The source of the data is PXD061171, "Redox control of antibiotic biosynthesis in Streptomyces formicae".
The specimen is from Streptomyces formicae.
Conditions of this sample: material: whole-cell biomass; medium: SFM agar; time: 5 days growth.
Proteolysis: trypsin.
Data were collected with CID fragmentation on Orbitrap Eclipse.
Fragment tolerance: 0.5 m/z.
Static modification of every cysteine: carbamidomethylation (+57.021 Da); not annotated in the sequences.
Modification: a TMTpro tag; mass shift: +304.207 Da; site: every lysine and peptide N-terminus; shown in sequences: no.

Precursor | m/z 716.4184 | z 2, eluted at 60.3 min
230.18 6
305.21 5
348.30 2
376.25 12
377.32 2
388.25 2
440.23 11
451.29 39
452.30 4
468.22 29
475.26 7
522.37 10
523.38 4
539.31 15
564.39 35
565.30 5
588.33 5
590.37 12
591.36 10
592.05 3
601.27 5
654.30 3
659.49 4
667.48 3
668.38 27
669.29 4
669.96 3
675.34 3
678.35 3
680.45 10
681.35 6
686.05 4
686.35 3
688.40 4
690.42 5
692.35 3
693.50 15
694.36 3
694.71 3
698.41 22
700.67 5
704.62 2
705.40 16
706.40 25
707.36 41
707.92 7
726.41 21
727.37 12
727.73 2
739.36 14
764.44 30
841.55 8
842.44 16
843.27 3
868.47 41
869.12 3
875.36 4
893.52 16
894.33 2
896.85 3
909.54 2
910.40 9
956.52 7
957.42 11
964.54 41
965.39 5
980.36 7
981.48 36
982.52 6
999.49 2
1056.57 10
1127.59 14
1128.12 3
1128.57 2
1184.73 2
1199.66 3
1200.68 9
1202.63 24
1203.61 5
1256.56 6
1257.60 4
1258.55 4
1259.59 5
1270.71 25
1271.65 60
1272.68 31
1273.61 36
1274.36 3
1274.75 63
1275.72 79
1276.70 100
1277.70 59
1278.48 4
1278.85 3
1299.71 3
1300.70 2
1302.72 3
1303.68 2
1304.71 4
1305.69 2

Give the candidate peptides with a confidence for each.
{"YAEAELK": 0.99}

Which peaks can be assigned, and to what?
{"451.29": "y1 +K", "564.39": "y2 +L", "693.50": "y3 +E", "764.44": "y4 +A", "893.52": "y5 +E", "964.54": "y6 +A", "468.22": "b1 +Y", "539.31": "b2 +A", "668.38": "b3 +E", "739.36": "b4 +A", "868.47": "b5 +E", "981.48": "b6 +L", "675.34": "y3-H2O", "440.23": "a1", "707.36": "precursor-H2O++", "452.30": "y1 iso1", "565.30": "y2 iso1", "669.29": "b3 iso1", "694.36": "y3 iso1", "894.33": "y5 iso1", "965.39": "y6 iso1", "982.52": "b6 iso1"}

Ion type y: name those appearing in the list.
y1, y2, y3, y4, y5 and y6.

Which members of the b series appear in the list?
b1, b2, b3, b4, b5 and b6.